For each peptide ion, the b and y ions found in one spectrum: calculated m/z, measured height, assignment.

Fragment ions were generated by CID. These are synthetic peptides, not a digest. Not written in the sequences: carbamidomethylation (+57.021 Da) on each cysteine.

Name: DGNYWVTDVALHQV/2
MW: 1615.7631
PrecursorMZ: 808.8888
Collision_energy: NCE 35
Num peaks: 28
246.145 3 y2
287.099 10 b3
383.204 34 y3
441.738 2 y8++
450.162 24 b4
491.272 1 y9++
496.288 21 y4
567.325 83 y5
584.311 5 y10++
636.241 30 b5
665.843 4 y11++
666.393 25 y6
686.320 7 b12++
722.865 5 y12++
735.310 43 b6
750.349 55 b13++
751.375 9 y13++
781.420 45 y7
836.357 10 b7
882.468 100 y8
951.384 11 b8
981.536 83 y9
1050.453 42 b9
1121.490 25 b10
1167.616 69 y10
1234.574 29 b11
1330.679 9 y11
1371.633 16 b12

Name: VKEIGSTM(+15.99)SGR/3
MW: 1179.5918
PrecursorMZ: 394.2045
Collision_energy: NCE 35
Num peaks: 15
228.171 20 b2
232.140 10 y2
233.608 20 y4++
284.131 40 y5++
319.172 100 y3
327.647 20 y6++
356.158 40 y7++
358.203 20 b7++
431.721 20 b8++
466.208 70 y4
470.297 50 b4
477.221 10 y9++
527.319 10 b5
541.269 20 y10++
614.351 10 b6

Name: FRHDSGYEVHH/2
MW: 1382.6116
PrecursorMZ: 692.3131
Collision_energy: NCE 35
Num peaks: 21
293.136 5 y2
304.177 7 b2
392.204 12 y3
432.193 3 b7++
441.236 3 b3
496.715 6 b8++
540.728 4 y9++
546.249 8 b9++
556.263 49 b4
614.778 100 b10++
643.295 17 b5
684.310 22 y5
700.316 2 b6
741.331 3 y6
828.363 25 y7
863.379 7 b7
943.390 6 y8
992.422 29 b8
1080.449 8 y9
1091.490 53 b9
1228.549 87 b10

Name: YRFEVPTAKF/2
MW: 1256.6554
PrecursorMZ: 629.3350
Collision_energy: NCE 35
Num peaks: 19
294.181 13 y2
320.172 3 b2
365.218 5 y3
396.706 2 b6++
447.229 3 b7++
466.266 2 y4
467.240 2 b3
482.748 6 b8++
546.795 20 b9++
547.803 14 y9++
563.319 33 y5
596.283 25 b4
662.387 8 y6
695.351 86 b5
792.404 3 b6
893.452 28 b7
938.498 4 y8
964.489 100 b8
1092.584 8 b9

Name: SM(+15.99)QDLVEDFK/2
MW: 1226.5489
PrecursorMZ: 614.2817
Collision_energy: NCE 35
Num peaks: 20
235.075 34 b2
294.181 32 y2
319.163 1 y5++
363.133 8 b3
375.705 2 y6++
409.208 28 y3
433.219 6 y7++
478.160 22 b4
497.248 8 y8++
538.251 68 y4
570.766 25 y9++
591.244 46 b5
637.319 50 y5
690.313 27 b6
750.403 27 y6
819.355 17 b7
865.430 60 y7
934.382 26 b8
993.489 100 y8
1081.451 16 b9

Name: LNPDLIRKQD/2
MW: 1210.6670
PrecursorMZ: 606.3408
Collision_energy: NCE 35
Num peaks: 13
228.134 3 b2
386.737 3 y6++
492.777 100 y8++
539.822 9 b9++
546.299 4 y4
549.799 10 y9++
553.298 2 b5
659.383 3 y5
772.468 6 y6
822.483 2 b7
887.495 2 y7
950.578 4 b8
984.547 17 y8

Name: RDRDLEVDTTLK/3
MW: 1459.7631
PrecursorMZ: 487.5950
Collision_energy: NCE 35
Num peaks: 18
147.113 7 y1
260.197 7 y2
272.135 41 b2
361.245 3 y3
393.199 14 b6++
442.733 7 b7++
459.761 7 y8++
462.292 34 y4
500.246 76 b8++
543.263 7 b4
550.770 17 b9++
577.319 7 y5
595.325 10 y10++
601.294 34 b10++
652.838 3 y11++
657.836 100 b11++
676.388 7 y6
918.514 7 y8

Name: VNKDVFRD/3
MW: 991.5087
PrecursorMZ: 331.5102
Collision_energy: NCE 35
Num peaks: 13
214.119 2 b2
219.111 4 y3++
229.124 2 b4++
268.645 2 y4++
278.658 3 b5++
290.146 3 y2
390.206 13 y6++
430.243 3 b7++
437.214 19 y3
447.227 100 y7++
457.241 4 b4
536.283 2 y4
651.310 2 y5

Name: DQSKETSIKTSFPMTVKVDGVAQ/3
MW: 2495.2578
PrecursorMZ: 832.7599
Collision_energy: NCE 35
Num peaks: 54
244.093 6 b2
294.635 2 b5++
331.125 5 b3
345.159 2 b6++
358.701 2 y7++
374.203 4 y4
388.675 1 b7++
408.235 1 y8++
445.217 3 b8++
459.220 3 b4
489.230 3 y5
509.264 5 b9++
524.279 2 y10++
559.788 10 b10++
572.805 23 y11++
588.262 14 b5
603.304 10 b11++
646.339 19 y12++
676.838 34 b12++
689.310 18 b6
716.394 31 y7
725.365 11 b13++
740.379 15 y14++
776.342 21 b7
790.885 21 b14++
804.427 40 y15++
815.462 87 y8
841.409 4 b15++
860.969 8 y16++
889.426 41 b8
890.943 27 b16++
904.485 7 y17++
916.510 21 y9
955.009 31 y18++
1004.525 18 b18++
1017.521 15 b9
1019.530 35 y19++
1047.550 13 y10
1062.038 29 b19++
1083.577 7 y20++
1090.549 4 b20++
1118.569 14 b10
1127.093 25 y21++
1140.083 73 b21++
1144.603 100 y11
1175.602 98 b22++
1191.123 2 y22++
1205.601 13 b11
1291.672 6 y12
1352.669 15 b12
1378.703 5 y13
1449.722 4 b13
1479.751 4 y14
1580.762 1 b14

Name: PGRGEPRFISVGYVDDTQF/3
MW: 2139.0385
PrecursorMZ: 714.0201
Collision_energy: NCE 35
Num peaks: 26
294.145 5 y2
375.704 2 b7++
395.193 3 y3
449.238 2 b8++
497.247 7 b5
505.780 19 b9++
510.219 1 y4
549.296 9 b10++
594.299 1 b6
598.830 27 b11++
625.246 5 y5
627.341 12 b12++
708.873 2 b13++
724.315 2 y6
758.407 86 b14++
815.920 18 b15++
822.407 3 y14++
873.434 58 b16++
887.378 1 y7
897.469 1 b8
915.439 36 y16++
923.958 50 b17++
944.400 5 y8
987.987 100 b18++
1043.468 1 y9
1130.500 2 y10

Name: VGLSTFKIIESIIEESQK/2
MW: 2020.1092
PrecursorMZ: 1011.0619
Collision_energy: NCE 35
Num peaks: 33
362.203 10 y3
458.261 2 b5
491.246 12 y4
588.337 3 b11++
605.329 6 b6
620.289 20 y5
701.421 2 b13++
708.901 3 y12++
733.373 35 y6
765.943 2 b14++
782.435 4 y13++
830.464 2 b15++
832.959 4 y14++
846.508 53 b8
876.475 14 y15++
933.017 3 y16++
933.489 60 y8
938.009 2 b17++
959.592 30 b9
961.528 11 y17++
1062.531 45 y9
1088.635 30 b10
1175.667 100 b11
1288.751 95 b12
1401.835 18 b13
1416.794 39 y12
1530.878 12 b14
1563.863 17 y13
1659.920 11 b15
1664.911 4 y14
1746.952 5 b16
1751.943 2 y15
1875.011 2 b17

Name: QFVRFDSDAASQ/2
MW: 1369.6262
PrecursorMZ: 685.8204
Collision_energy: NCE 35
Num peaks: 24
234.108 40 y2
276.134 3 b2
305.146 10 y3
375.203 4 b3
376.183 8 y4
491.210 6 y5
498.233 1 b8++
531.304 7 b4
533.751 9 b9++
548.257 2 y10++
569.270 27 b10++
578.242 15 y6
612.786 28 b11++
621.791 4 y11++
678.372 8 b5
793.399 18 b6
840.337 7 y8
880.431 9 b7
995.458 21 b8
996.438 22 y9
1066.495 35 b9
1095.506 8 y10
1137.532 100 b10
1224.564 58 b11

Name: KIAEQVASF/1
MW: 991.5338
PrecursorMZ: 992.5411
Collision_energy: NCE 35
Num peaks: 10
313.223 4 b3
442.266 8 b4
551.282 8 y5
570.325 14 b5
669.393 68 b6
680.325 5 y6
740.430 100 b7
751.362 3 y7
827.462 90 b8
864.446 6 y8

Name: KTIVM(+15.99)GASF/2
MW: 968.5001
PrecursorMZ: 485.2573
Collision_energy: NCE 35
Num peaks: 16
166.086 48 y1
230.150 3 b2
253.118 71 y2
324.155 3 y3
343.234 23 b3
381.177 19 y4
402.718 29 b8++
442.302 55 b4
528.212 48 y5
589.338 39 b5
627.281 19 y6
646.359 6 b6
717.396 100 b7
740.365 6 y7
804.428 84 b8
841.412 3 y8